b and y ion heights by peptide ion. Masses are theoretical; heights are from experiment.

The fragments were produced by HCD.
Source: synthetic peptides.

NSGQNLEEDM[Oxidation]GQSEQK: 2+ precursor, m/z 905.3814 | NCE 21
275.1714 29 y_2+
387.1623 23 b_4+
491.2460 47 y_4+
614.2892 39 b_6+
676.3260 43 y_6+
743.3318 28 b_7+
804.8439 96 y_14++
848.3600 38 y_15++
938.3884 56 y_8+
1067.4310 64 y_9+
1196.4736 100 y_10+
1309.5576 41 y_11+

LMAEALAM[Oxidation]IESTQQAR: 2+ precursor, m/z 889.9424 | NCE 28
175.1190 10 y_1+
245.1318 5 b_2+
316.1689 3 b_3+
502.2732 4 y_4+
603.3209 3 y_5+
629.3327 3 b_6+
632.3217 13 y_11++
690.3529 12 y_6+
819.3955 22 y_7+
847.4052 5 b_8+
932.4796 16 y_8+
1079.5150 20 y_9+
1150.5521 25 y_10+
1263.6361 100 y_11+
1334.6732 6 y_12+

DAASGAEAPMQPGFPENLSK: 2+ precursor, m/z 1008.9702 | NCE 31
147.1128 4 y_1+
187.0713 18 b_2+
234.1448 7 y_2+
258.1085 19 b_3+
345.1405 15 b_4+
402.1619 7 b_5+
461.2718 12 y_4+
473.1991 13 b_6+
602.2416 17 b_7+
672.8345 5 y_12++
673.2787 16 b_8+
687.3672 85 y_6+
834.4356 7 y_7+
891.4570 9 y_8+
901.3720 4 b_10+
988.5098 100 y_9+
1029.4305 5 b_11+
1344.6616 69 y_12+
1415.6987 15 y_13+
1544.7413 8 y_14+

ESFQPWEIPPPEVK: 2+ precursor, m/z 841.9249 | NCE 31
147.1128 2 y_1+
217.0819 4 b_2+
246.1812 3 y_2+
364.1503 3 b_3+
472.2766 8 y_4+
492.2089 3 b_4+
569.3293 21 y_5+
596.3240 4 y_10++
660.3533 1 y_11++
666.3821 100 y_6+
775.3409 1 b_6+
779.4662 8 y_7+
904.3835 2 b_7+
908.5088 5 y_8+
1017.4677 2 b_8+
1094.5880 3 y_9+
1191.6409 27 y_10+

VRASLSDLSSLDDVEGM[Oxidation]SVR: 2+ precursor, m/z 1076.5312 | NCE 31
175.1190 26 y_1+
256.1768 7 b_2+
274.1874 8 y_2+
327.2139 3 b_3+
361.2194 6 y_3+
565.2762 14 y_5+
614.3621 3 b_6+
729.3890 100 b_7+
793.3873 22 y_7+
794.3967 15 b_15++
842.4730 6 b_8+
908.4142 16 y_8+
929.5051 2 b_9+
1016.5371 2 b_10+
1026.9969 3 y_19++
1129.6212 3 b_11+
1244.6481 19 b_12+
1310.5892 4 y_12+
1359.6750 42 b_13+
1423.6733 10 y_13+
1458.7434 3 b_14+
1587.7860 5 b_15+